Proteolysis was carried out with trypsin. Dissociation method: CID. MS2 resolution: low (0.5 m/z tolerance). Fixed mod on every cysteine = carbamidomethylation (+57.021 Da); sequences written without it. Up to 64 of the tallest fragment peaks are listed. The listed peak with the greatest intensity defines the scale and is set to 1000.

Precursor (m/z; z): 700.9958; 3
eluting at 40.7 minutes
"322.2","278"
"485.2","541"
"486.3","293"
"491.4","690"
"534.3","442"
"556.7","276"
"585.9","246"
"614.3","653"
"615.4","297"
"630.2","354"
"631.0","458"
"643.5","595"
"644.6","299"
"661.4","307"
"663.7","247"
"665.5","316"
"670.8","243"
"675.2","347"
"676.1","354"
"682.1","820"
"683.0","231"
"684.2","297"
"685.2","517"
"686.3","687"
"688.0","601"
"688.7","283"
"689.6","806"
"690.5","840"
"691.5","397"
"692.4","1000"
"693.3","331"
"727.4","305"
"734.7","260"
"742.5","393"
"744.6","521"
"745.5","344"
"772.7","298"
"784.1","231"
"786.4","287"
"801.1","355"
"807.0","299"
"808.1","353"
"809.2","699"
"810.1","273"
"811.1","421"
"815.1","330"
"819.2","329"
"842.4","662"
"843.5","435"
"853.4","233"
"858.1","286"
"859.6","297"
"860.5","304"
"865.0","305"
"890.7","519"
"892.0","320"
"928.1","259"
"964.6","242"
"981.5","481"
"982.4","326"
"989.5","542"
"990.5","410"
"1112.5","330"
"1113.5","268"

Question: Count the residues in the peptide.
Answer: It has 17 residues.

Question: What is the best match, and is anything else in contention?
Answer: FPDLPDPQAMFDIEYFR (99%)

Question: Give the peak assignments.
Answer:
- 322.2: y2
- 485.2: y3
- 491.4: b9 2+
- 556.7: b10 2+
- 614.3: y4
- 615.4: y4 M+1
- 630.2: b11 2+
- 688.0: b12 2+
- 727.4: y5
- 744.6: b13 2+
- 809.2: b14 2+
- 815.1: y13 2+
- 842.4: y6
- 843.5: y6 M+1
- 890.7: b15 2+
- 981.5: b9
- 982.4: b9 M+1
- 989.5: y7
- 990.5: y7 M+1
- 1112.5: b10
- 1113.5: b10 M+1

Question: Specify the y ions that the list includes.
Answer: y2, y3, y4, y5, y6, y7 and y13.